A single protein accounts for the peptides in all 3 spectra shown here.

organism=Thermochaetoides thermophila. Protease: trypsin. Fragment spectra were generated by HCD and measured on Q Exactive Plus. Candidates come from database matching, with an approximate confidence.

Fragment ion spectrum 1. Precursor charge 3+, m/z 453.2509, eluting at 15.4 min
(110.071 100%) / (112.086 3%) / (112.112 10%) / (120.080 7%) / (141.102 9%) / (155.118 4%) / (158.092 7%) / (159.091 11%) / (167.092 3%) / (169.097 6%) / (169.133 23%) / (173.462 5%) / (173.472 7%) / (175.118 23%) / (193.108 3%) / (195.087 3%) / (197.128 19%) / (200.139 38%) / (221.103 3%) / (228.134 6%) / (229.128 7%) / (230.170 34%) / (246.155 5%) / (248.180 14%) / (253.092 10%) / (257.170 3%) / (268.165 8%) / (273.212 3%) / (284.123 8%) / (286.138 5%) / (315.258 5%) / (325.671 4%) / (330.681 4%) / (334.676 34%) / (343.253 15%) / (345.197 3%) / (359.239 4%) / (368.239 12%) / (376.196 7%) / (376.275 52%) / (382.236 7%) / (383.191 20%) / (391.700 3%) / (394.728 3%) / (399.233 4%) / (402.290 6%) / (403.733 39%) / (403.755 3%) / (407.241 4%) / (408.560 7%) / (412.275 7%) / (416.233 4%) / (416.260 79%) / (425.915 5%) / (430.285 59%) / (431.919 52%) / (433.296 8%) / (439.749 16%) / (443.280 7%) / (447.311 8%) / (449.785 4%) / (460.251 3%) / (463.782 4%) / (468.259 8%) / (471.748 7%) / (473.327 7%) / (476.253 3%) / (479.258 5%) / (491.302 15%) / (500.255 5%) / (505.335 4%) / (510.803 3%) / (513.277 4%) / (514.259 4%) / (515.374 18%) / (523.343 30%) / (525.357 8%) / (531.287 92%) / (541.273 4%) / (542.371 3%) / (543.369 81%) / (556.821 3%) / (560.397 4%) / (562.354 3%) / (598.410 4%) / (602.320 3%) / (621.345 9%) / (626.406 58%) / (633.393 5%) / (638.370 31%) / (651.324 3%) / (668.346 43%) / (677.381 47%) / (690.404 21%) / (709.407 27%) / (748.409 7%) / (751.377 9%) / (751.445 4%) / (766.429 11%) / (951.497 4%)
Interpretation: (+229.16)-LSLM(+15.99)HDGLAR
Confidence in the match: high, 99%
Peak labels: 110.071 is imm H, 112.086 is imm R-NH3, 158.092 is y1-NH3, 175.118 is y1, 229.128 is y2-NH3, 230.170 is cleaved tag, 246.155 is y2, 253.092 is int HD, 286.138 is int DGL, 315.258 is a1, 325.671 is y6-H2O++, 334.676 is y6++, 343.253 is b1, 359.239 is y3, 399.233 is y4-NH3, 402.290 is a2, 412.275 is b2-H2O, 416.260 is y4, 430.285 is b2, 431.919 is precursor-CH4SO+++, 471.748 is b6++, 500.255 is b7++, 513.277 is y5-H2O, 514.259 is y5-NH3, 515.374 is a3, 525.357 is b3-H2O, 531.287 is y5, 543.369 is b3, 626.406 is b4-CH4SO, 651.324 is y6-NH3, 668.346 is y6, 690.404 is b4, 951.497 is y9-CH4SO

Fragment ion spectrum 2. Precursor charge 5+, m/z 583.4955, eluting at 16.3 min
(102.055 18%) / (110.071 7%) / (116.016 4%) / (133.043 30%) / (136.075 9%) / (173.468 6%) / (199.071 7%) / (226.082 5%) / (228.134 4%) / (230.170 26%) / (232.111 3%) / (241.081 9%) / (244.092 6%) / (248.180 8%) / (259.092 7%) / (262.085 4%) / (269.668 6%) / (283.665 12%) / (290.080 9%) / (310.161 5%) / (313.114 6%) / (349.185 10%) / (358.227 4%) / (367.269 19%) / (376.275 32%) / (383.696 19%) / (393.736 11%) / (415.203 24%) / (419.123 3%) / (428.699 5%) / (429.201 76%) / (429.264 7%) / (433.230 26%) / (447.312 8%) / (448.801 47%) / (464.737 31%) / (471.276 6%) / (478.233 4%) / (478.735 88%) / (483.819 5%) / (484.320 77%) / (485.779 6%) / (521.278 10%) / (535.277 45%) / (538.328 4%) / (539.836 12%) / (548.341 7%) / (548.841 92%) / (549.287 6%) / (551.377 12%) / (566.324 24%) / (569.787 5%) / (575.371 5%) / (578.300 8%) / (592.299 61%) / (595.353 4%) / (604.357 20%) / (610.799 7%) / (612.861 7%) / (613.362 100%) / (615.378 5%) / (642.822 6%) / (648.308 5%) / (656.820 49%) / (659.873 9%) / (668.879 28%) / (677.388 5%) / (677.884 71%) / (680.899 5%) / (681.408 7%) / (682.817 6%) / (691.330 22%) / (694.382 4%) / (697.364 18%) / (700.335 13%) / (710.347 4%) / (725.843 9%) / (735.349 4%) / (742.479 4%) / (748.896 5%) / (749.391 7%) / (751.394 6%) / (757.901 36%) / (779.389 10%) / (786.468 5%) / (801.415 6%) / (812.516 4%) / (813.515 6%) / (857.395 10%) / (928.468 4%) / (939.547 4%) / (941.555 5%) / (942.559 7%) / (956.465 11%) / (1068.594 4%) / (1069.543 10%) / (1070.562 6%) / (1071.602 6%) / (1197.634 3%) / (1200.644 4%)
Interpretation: (+229.16)-QAHMC(+57.02)VLNESC(+57.02)EEEAYK(+229.16)K(+229.16)
Confidence in the match: high, 99%
Peak labels: 102.055 is imm E, 110.071 is imm H, 133.043 is imm C(cam), 136.075 is imm Y, 226.082 is int NE-H2O, 228.134 is int LN, 230.170 is cleaved tag, 241.081 is int EE-H2O, 244.092 is int NE, 259.092 is int EE, 262.085 is int C(+57.02)E-CO, 283.665 is b3++, 290.080 is int C(+57.02)E, 349.185 is b4++, 358.227 is b1, 367.269 is y2++, 376.275 is y1, 419.123 is int C(+57.02)EE, 429.201 is b5++, 429.264 is b2, 448.801 is y3++, 478.735 is b6++, 484.320 is y4++, 535.277 is b7++, 538.328 is a3, 539.836 is y5-H2O++, 548.841 is y5++, 566.324 is b3, 592.299 is b8++, 604.357 is y6-H2O++, 613.362 is y6++, 648.308 is b9-NH3++, 656.820 is b9++, 668.879 is y7-H2O++, 677.884 is y7++, 691.330 is b10-H2O++, 697.364 is b4, 700.335 is b10++, 748.896 is y8-H2O++, 749.391 is y8-NH3++, 757.901 is y8++, 801.415 is y9++, 857.395 is b5, 928.468 is a6, 956.465 is b6, 1069.543 is b7

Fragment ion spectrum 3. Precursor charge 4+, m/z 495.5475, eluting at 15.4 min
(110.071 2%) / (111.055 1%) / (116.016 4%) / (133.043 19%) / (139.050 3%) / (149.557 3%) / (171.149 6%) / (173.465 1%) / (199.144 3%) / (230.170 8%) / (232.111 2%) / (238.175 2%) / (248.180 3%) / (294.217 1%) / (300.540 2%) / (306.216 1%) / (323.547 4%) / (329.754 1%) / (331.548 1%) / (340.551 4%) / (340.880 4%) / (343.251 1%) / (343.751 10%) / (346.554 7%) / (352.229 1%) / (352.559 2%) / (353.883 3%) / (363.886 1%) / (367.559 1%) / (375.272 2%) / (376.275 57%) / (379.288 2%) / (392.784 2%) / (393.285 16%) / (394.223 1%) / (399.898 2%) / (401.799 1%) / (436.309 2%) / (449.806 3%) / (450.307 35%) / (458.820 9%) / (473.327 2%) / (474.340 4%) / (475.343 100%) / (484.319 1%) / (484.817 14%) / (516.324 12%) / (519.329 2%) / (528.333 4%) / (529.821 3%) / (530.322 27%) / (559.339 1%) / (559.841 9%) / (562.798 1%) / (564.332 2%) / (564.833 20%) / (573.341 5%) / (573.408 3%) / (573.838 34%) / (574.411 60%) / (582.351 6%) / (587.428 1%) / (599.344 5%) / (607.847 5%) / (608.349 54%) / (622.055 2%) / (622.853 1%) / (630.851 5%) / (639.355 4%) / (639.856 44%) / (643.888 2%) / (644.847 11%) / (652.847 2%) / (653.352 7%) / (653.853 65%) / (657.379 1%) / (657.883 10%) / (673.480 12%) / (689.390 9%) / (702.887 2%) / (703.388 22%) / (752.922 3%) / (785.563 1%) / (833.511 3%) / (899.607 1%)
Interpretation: (+229.16)-K(+229.16)VVNC(+57.02)SC(+57.02)VVVK(+229.16)
Confidence in the match: high, 99%
Peak labels: 133.043 is imm C(cam), 171.149 is int VV-CO, 199.144 is int VV, 230.170 is cleaved tag, 238.175 is y2++, 294.217 is b1++, 343.751 is b2++, 376.275 is y1, 393.285 is b3++, 450.307 is b4++, 475.343 is y2, 530.322 is b5++, 564.833 is b6-H2O++, 573.838 is b6++, 574.411 is y3, 587.428 is b1, 644.847 is b7-H2O++, 653.853 is b7++, 673.480 is y4, 703.388 is b8++, 752.922 is b9++, 785.563 is b3, 833.511 is y5, 899.607 is b4

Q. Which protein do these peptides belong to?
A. 40S ribosomal protein S12 (CTHT_0070080, G0SHH9, Chaetomium thermophilum).

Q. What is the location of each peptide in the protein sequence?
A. LSLMHDGLAR (36-45), QAHMCVLNESCEEEAYKK (58-75), KVVNCSCVVVK (114-124).

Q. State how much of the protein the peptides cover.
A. Covered: 39 of 144 residues = 27%.